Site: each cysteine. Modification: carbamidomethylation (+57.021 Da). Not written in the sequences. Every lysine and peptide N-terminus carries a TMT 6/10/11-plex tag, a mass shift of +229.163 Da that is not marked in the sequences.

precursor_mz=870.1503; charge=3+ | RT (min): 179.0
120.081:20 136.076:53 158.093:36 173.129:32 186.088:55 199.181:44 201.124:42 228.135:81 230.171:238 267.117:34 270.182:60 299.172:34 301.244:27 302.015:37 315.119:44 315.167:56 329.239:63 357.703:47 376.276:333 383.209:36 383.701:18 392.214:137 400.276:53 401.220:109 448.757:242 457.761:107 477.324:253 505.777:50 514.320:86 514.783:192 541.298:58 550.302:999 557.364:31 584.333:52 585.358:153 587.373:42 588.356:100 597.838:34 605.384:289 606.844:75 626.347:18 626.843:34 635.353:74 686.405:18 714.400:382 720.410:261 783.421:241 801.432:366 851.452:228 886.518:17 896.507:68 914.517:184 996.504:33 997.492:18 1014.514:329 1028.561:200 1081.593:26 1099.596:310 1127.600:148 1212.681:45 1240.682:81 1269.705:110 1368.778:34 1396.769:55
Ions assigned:
| m/z | ion |
|---|---|
| 376.276 | y1 |
| 477.324 | y2 |
| 605.384 | y3 |
| 720.410 | y4 |
| 851.452 | y5 |
| 1014.514 | y6 |
| 1127.600 | y7 |
| 1240.682 | y8 |
| 1396.769 | y10 |
| 329.239 | b1 |
| 400.276 | b2 |
| 514.320 | b3 |
| 585.358 | b4 |
| 714.400 | b5 |
| 801.432 | b6 |
| 914.517 | b7 |
| 1028.561 | b8 |
| 1099.596 | b9 |
| 1212.681 | b10 |
| 1269.705 | b11 |
| 1368.778 | b12 |
| 587.373 | y3-H2O |
| 588.356 | y3-NH3 |
| 996.504 | y6-H2O |
| 997.492 | y6-NH3 |
| 783.421 | b6-H2O |
| 896.507 | b7-H2O |
| 1081.593 | b9-H2O |
| 301.244 | a1 |
| 557.364 | a4 |
| 686.405 | a5 |
| 886.518 | a7 |
| 158.093 | int AN-CO |
| 173.129 | int SL-CO |
| 186.088 | int AN |
| 201.124 | int SL |
| 228.135 | int LN |
| 270.182 | int IGV |
| 299.172 | int LNA |
| 315.167 | int SLN |
| 136.076 | immonium Y |
| 230.171 | tag ion |
Candidate: VANAESLNAIGVLIYMDQTK (secure, 99%)
PTMs: only the fixed ones
Share of listed intensity explained: 68%
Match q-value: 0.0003
Protein: Transferrin receptor protein 1 (TFRC, P02786)
Location: 268-287
Neutral mass: 2607.429 Da

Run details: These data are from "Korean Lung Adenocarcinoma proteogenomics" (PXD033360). The sample was sourced from Homo sapiens. Sample conditions: material: lung tissue; clinical group: never-smoker lung adenocarcinoma without EGFR or ALK alteration; extract: tryptic peptides, high-pH reversed-phase fraction, global proteome; fraction: 14. Enzyme: trypsin. The measurements used Q Exactive as the mass spectrometer and HCD for fragmentation.